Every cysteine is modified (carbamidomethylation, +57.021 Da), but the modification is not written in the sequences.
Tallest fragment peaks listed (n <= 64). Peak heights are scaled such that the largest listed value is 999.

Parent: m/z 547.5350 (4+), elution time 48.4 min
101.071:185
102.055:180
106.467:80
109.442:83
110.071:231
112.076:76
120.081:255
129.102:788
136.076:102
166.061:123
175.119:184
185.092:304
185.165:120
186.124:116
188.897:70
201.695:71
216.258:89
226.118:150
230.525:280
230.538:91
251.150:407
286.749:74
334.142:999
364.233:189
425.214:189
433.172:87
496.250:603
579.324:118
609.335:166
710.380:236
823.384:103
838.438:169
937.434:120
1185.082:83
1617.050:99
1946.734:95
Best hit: IHISQEDNVANKQTLASYR (almost certain, 99%)
Error: +1.3 ppm
Matched intensity: 42%
Taxon: Homo sapiens
Annotation: imm. Q = 101.071, imm. E = 102.055, imm. H = 110.071, imm. Y = 136.076, y1 = 175.119, b2 = 251.150, b3 = 364.233, y3 = 425.214, y4 = 496.250, b5 = 579.324, y5 = 609.335, y6 = 710.380, y7 = 838.438, b8 = 937.434

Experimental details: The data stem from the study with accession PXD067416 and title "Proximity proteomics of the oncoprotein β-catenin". This one is from Homo sapiens. Conditions of this sample: strain: HEK293T; material: cells, streptavidin pull-down of biotinylated proteins; treatment: biotin; dose: 500 µM biotin; time: 3 h biotin labelling; medium: DMEM with 10% fetal bovine serum. Protease: trypsin. Instrument: LTQ Orbitrap Velos (fragmentation by HCD).